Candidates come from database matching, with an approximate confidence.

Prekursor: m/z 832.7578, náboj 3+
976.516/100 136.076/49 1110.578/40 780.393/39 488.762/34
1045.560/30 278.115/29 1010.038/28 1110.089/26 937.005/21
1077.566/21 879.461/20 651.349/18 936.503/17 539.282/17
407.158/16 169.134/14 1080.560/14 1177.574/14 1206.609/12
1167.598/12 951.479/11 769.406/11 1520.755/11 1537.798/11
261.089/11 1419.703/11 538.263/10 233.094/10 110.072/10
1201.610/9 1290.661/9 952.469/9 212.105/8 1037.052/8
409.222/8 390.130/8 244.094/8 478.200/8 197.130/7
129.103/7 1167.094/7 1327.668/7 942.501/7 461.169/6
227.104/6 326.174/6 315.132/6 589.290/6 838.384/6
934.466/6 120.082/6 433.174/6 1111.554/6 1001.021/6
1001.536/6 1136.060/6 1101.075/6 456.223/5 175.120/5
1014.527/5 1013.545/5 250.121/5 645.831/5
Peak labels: 175.12: y1, 409.22: y3, 538.26: y4, 651.35: y5, 326.17: y5 2+, 780.39: y6, 879.46: y7, 976.52: y8, 488.76: y8 2+, 1077.57: y9, 539.28: y9 2+, 1206.61: y10, 936.50: y16 2+, 1010.04: y17 2+, 1045.56: y18 2+, 1110.09: y19 2+, 1167.09: y20 2+, 278.12: b2, 407.16: b3, 478.20: b4, 838.38: b7, 951.48: b8, 1177.57: b10, 589.29: b10 2+, 1290.66: b11, 645.83: b11 2+, 1419.70: b12, 1520.76: b13, 1001.02: y17-H2O 2+, 1001.54: y17-NH3 2+, 1037.05: y18-NH3 2+, 1101.08: y19-H2O 2+, 261.09: b2-NH3, 390.13: b3-NH3, 461.17: b4-NH3, 250.12: a2, 169.13: int. PV-CO, 197.13: int. PV, 227.10: int. PE, 244.09: int. NE, 315.13: int. NEA, 120.08: imm F, 136.08: imm Y, 937.01: y16 2+ iso1, 1167.60: y20 2+ iso1
Assignment: YNEAFGRLPELETPVELEYAR (0.99)
Modifications: none; Molecular formula: C113H170N28O36; Theoretical neutral mass: 2495.2333 Da; Precursor error: +7.3 ppm; Bond coverage: 17 of 20; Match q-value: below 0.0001; Protein match: DegT/DnrJ/EryC1/StrS aminotransferase family (DEACI_0248, A0A8S0WDW4); Measured neutral mass: 2495.252 Da; Order not shown by the fragments: G6-R7, P9-E10, Y19-A20

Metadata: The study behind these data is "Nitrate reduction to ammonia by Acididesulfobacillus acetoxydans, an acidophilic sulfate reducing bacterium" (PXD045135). The sample was taken from Acididesulfobacillus acetoxydans. Experimental condition: strain: DSM 29876; material: cells; medium: anoxic basal medium with glycerol and yeast extract; time: mid-exponential phase; treatment: nitrate as electron acceptor (20 mM nitrate). Cleavage enzyme: trypsin. Fragmentation by HCD; spectra measured on Orbitrap Exploris 480.